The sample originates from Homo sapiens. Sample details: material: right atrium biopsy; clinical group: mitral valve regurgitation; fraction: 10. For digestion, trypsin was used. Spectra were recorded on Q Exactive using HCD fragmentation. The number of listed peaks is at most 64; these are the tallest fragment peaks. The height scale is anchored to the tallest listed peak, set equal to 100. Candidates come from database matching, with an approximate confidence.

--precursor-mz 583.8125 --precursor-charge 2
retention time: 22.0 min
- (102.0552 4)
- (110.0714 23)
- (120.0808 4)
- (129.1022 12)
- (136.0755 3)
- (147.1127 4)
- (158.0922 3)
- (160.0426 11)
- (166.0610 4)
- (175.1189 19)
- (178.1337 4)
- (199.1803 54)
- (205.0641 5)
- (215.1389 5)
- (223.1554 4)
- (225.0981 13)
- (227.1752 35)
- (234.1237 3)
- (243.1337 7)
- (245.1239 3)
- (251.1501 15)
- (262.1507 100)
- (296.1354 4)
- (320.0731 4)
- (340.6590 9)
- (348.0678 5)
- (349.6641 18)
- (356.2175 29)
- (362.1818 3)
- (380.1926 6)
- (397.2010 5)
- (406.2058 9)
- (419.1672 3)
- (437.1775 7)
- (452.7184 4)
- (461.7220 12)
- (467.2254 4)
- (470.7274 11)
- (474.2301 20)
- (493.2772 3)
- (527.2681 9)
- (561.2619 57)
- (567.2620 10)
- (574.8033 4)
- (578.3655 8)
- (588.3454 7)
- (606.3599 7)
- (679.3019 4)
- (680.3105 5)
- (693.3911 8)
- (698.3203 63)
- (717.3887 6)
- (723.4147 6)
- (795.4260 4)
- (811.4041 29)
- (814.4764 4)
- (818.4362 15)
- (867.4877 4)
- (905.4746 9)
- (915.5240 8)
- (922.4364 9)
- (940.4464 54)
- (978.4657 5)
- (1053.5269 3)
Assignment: LIELHSPDSR, very high, 99%
Monoisotopic mass: 1165.6091 Da; Cleavages seen: 8 of 9; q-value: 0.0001; From protein: Beta-2-syntrophin (SNTB2, Q13425); Residues: 266-275; Organism: Homo sapiens; Neutral mass: 1165.610 Da; Order not fixed by the main ion series: P7-D8
Fragment annotation: y1 at 175.1189, y2 at 262.1507, y4 at 474.2301, y5 at 561.2619, y6 at 698.3203, y6++ at 349.6641, y7 at 811.4041, y7++ at 406.2058, y8 at 940.4464, y8++ at 470.7274, y9 at 1053.5269, y9++ at 527.2681, b2 at 227.1752, b3 at 356.2175, b5 at 606.3599, b6 at 693.3911, b8 at 905.4746, y1-NH3 at 158.0922, y2-NH3 at 245.1239, y6-H2O at 680.3105, y6-H2O++ at 340.6590, y7-H2O++ at 397.2010, y8-H2O at 922.4364, y8-H2O++ at 461.7220, b5-H2O at 588.3454, a2 at 199.1803, a5 at 578.3655, parent-H2O++ at 574.8033, internal IE-CO at 215.1389, internal LH-CO at 223.1554, internal HS at 225.0981, internal IE at 243.1337, internal LH at 251.1501, internal ELH-H2O at 362.1818, internal ELH at 380.1926, internal HSPD at 437.1775, internal ELHS at 467.2254, internal IELH at 493.2772, Imm-E at 102.0552, Imm-H at 110.0714